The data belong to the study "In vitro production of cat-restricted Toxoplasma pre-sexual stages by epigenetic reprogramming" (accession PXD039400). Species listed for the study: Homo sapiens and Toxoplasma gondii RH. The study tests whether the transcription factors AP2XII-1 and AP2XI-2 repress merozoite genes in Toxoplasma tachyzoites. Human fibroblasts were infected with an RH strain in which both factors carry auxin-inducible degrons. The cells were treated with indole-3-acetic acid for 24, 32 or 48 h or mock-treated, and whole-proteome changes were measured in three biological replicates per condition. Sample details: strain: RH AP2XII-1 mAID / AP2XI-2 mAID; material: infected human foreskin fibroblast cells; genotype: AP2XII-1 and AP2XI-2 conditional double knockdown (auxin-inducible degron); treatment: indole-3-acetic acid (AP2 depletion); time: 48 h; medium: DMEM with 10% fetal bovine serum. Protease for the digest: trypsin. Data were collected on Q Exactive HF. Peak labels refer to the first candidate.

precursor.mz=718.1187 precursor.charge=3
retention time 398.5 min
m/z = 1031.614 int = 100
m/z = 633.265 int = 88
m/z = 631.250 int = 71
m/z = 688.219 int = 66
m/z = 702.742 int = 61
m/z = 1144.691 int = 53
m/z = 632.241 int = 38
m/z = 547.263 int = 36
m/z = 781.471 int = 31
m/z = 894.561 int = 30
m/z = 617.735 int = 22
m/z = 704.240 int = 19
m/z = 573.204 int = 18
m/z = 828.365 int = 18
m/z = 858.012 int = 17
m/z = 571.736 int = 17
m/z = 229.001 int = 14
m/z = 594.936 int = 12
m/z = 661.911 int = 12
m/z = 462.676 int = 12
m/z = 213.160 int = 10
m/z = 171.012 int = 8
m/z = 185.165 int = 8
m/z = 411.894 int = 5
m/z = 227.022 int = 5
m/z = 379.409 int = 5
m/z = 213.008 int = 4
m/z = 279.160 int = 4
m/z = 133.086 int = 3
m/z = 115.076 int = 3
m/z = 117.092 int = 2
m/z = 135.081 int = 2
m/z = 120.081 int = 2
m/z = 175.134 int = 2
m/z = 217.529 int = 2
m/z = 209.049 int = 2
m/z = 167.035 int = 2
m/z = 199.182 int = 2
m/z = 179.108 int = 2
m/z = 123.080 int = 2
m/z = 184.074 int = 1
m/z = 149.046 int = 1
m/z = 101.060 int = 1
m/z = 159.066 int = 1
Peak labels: y7 = 781.471 | y8 = 894.561 | y9 = 1031.614 | y10 = 1144.691 | b2 = 213.160 | a2 = 185.165
Interpretation: IVLLGATVQLIHLLAALHTR - 0.90
Calculated mass: 2151.3256 Da
Error: +4.0 ppm
Matched intensity: 29%
Bonds covered: 5 of 19
Order not shown by the fragments: I1-V2, L3-L10, L14-R20